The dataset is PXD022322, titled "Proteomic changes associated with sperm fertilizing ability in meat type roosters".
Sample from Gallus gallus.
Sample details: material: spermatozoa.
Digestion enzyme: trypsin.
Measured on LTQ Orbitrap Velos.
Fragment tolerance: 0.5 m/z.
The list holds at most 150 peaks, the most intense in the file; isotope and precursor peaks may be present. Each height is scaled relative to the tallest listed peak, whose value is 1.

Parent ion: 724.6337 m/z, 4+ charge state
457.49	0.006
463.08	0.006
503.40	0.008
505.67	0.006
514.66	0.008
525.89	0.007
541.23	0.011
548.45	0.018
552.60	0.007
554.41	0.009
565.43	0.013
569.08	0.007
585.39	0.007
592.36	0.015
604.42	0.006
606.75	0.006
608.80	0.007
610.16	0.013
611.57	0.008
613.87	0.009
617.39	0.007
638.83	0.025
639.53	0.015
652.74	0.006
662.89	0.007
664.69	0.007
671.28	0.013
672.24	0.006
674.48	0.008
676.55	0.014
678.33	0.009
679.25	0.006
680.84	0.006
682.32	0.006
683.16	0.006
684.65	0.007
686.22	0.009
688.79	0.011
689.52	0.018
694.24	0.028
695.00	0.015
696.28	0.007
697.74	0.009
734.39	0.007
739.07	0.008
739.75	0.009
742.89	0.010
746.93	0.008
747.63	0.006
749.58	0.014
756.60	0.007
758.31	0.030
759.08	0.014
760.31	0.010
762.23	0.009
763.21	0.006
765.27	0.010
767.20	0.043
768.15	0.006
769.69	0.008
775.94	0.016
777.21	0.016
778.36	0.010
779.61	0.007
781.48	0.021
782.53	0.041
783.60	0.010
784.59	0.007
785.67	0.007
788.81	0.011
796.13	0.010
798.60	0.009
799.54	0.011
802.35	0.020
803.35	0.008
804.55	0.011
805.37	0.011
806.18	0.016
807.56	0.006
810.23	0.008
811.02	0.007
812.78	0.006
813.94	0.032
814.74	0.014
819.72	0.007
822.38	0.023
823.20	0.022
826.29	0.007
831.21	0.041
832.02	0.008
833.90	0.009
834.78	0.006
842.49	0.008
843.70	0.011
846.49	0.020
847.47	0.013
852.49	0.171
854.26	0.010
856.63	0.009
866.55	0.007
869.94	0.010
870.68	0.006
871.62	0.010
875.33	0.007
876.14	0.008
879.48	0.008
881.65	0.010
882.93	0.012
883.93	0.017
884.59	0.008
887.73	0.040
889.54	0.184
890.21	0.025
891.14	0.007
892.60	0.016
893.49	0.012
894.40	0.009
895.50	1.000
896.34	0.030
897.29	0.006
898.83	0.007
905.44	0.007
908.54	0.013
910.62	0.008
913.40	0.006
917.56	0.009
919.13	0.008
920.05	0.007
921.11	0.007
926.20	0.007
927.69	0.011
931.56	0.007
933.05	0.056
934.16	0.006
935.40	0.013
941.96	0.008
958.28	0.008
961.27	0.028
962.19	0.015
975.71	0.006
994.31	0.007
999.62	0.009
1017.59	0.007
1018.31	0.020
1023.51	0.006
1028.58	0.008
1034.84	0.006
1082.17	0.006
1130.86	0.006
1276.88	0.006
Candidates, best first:
1) VIEDNYKLFLQQQFTFVGALQHTR, 0.99
Chemical formula: C134H203N35O37
Calculated mass: 2894.5079 Da
Mass error: -0.8 ppm
Bond coverage: 10 of 23
Organism: Gallus gallus
Observed mass: 2894.506 Da
Residues whose order the peaks leave open: N5-L8, F14-V17, G18-R24
Peaks accounted for:
  638.83 y11++
  767.20 y13++
  782.53 y7
  783.60 y7 M+1
  813.94 y20+++
  831.21 y14++
  852.49 y21+++
  887.73 y15++
  889.54 y22-H2O+++ or y22-NH3+++
  895.50 y22+++
  933.05 y23+++
  961.27 y16++